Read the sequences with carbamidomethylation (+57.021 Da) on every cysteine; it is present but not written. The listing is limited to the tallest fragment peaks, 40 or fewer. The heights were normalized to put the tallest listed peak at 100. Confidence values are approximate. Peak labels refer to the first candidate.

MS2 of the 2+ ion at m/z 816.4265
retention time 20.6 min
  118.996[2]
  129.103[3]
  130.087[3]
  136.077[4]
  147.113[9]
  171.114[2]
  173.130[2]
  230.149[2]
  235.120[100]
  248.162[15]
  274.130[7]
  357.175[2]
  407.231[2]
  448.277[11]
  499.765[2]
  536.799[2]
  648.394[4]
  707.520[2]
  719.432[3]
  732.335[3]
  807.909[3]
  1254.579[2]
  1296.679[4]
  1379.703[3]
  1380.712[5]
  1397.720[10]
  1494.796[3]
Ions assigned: 147.11 [y1 +K] | 248.16 [y2 +T] | 448.28 [y4 +SL] | 648.39 [y6 +TV] | 719.43 [y7 +A] | 1296.68 [y13] | 1397.72 [y14 +T] | 1494.80 [y15 +P] | 235.12 [b2 +HP] | 129.10 [y1-H2O] | 130.09 [y1-NH3] | 230.15 [y2-H2O] | 1380.71 [y14-NH3] | 1254.58 [b13-NH3] | 807.91 [precursor-NH3++] | 357.18 [int. PTTG] | 136.08 [imm(Y)]
Assignment: HPTTGAGQYATVSLTK
How sure: 99%
Formula: C71H114N20O24; Cleavages seen: 8 of 15; Protein: laccase (SMACR_06098, A0A8S8ZT16); Position in protein: 256-271; Organism: Sordaria macrospora

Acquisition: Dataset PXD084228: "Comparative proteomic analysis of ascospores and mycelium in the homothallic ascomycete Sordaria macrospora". Sample organism: Sordaria macrospora. The sample: genotype: wild type; medium: SWG medium. Enzymatic digestion was performed using trypsin. Mass spectrometer: Q Exactive HF. Fragmentation method: HCD.